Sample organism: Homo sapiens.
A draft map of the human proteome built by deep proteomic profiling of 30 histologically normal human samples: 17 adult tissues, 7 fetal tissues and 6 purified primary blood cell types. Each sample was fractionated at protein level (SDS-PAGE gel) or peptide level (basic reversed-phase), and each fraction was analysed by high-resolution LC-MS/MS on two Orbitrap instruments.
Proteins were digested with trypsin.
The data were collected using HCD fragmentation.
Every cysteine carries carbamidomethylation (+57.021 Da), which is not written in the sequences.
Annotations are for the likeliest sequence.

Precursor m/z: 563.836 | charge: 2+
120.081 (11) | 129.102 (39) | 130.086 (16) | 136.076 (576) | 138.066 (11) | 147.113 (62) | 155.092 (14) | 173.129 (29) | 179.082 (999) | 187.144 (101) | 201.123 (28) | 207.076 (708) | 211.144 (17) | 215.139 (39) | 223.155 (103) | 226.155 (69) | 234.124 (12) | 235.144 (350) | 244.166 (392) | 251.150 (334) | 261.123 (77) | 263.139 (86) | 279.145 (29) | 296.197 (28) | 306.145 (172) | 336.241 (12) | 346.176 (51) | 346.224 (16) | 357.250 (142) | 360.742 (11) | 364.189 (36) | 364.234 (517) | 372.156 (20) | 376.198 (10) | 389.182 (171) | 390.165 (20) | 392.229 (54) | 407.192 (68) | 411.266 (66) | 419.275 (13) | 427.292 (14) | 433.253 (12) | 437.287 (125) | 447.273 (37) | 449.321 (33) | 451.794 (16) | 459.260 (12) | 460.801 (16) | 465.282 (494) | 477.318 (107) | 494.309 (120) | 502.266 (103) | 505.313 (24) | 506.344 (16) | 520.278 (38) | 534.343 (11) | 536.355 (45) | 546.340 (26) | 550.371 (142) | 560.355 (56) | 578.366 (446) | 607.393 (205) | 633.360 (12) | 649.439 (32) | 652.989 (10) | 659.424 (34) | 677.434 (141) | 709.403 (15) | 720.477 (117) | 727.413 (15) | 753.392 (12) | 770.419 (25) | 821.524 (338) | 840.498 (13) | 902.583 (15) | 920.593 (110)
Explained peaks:
y(1)-H2O 129.102
y(1)-NH3 130.086
Imm-Y 136.076
y(1) 147.113
internal VT-CO 173.129
a(1) 179.082
internal TI-CO 187.144
internal VT 201.123
b(1) 207.076
internal LP 211.144
internal TI 215.139
internal LH-CO 223.155
y(2)-H2O 226.155
y(2) 244.166
internal LH 251.150
b(2) 306.145
y(3) 357.250
y(6)++ 360.742
internal ILH 364.234
b(3)-H2O 389.182
b(3) 407.192
y(7)++ 411.266
internal VTIL 427.292
b(7)-H2O++ 433.253
y(8)-H2O++ 451.794
y(8)++ 460.801
internal TILH 465.282
internal ILHL 477.318
y(4) 494.309
b(4)-H2O 502.266
b(4) 520.278
y(5) 607.393
b(5) 633.360
y(6) 720.477
b(6) 770.419
y(7) 821.524
y(8)-H2O 902.583
y(8) 920.593
Proposed sequence: (+43.01)-YVTILHLPK [99%]
Modified residues: carbamylation on the N-terminus
Chemical formula: C54H87N13O13
Theoretical neutral mass: 1125.6546 Da
Explained intensity: 75%
Source protein: Granzyme A (GZMA, P12544)
Protein positions: 129-137
Protein's organism: Homo sapiens
Residues whose order the peaks leave open: none